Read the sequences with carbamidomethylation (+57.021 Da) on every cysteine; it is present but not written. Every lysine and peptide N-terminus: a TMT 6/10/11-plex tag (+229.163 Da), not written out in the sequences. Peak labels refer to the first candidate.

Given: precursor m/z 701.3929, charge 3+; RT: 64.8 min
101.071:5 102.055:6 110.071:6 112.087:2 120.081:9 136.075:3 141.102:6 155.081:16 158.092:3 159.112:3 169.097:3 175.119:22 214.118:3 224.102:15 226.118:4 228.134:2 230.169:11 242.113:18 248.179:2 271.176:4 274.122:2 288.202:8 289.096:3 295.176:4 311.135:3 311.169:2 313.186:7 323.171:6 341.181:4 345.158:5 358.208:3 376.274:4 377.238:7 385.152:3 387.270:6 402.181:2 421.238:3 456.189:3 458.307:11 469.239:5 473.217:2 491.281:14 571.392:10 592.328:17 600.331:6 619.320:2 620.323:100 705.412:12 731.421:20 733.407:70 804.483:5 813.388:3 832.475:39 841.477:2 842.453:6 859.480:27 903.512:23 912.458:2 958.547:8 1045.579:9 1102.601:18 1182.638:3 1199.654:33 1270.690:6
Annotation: y1 +R at 175.119, y2 +L at 288.202, y3 +V at 387.270, y4 +A at 458.307, y5 +L at 571.392, y6 +C at 731.421, y7 +Q at 859.480, y8 +V at 958.547, y9 +S at 1045.579, y10 +G at 1102.601, y11 +P at 1199.654, y11++ at 600.331, y12 +A at 1270.690, b1 +F at 377.238, b2 +N at 491.281, b3 +E at 620.323, b4 +I at 733.407, b5 +V at 832.475, b6 +A at 903.512, y1-NH3 at 158.092, y2-NH3 at 271.176, y7-NH3 at 842.453, y11-NH3 at 1182.638, a3 at 592.328, a4 at 705.412, a5 at 804.483, internal-AP-CO at 141.102, internal-PG at 155.081, internal-AP at 169.097, internal-PGS-H2O at 224.102, internal-APG at 226.118, internal-VQ at 228.134, internal-PGS at 242.113, internal-CL at 274.122, internal-QC at 289.096, internal-PGSV at 341.181, internal-CLA at 345.158, internal-QCL at 402.181, internal-PGSVQ at 469.239, internal-QCLA at 473.217, Q immonium at 101.071, E immonium at 102.055, R-NH3 immonium at 112.087, F immonium at 120.081, tag ion at 230.169
Call: FNEIVAPGSVQCLAVLR, near certain, 99%
PTMs: only the fixed ones; Elemental formula: C91[13C]4H157N24[15N]O26S; Calculated monoisotopic mass: 2101.1557 Da; Precursor mass error: +0.6 ppm; Matched intensity: 90%; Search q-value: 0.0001; Source protein: Serine/threonine-protein kinase MRCK beta (CDC42BPB, Q9Y5S2); Location: 1367-1383; Taxon: Homo sapiens; Observed mass: 2101.157 Da; Order taken from the database: none

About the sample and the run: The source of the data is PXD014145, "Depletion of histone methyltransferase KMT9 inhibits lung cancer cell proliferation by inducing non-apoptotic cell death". In terms of species, the sample is from Homo sapiens. The study asks what the histone methyltransferase KMT9 does in lung cancer cells. A549 lung adenocarcinoma cells were transfected with control siRNA or siRNA against KMT9alpha (4 replicates each), and proteomes were compared by TMT multiplexing alongside RNA-Seq and functional assays. Sample conditions: strain: A549; material: cells; time: 3 days after transfection; medium: DMEM with 10% fetal calf serum; mixed conditions: siControl and siKMT9alpha knock-down, 4 replicates each. Protease: trypsin. Run on Q Exactive, fragmented with HCD.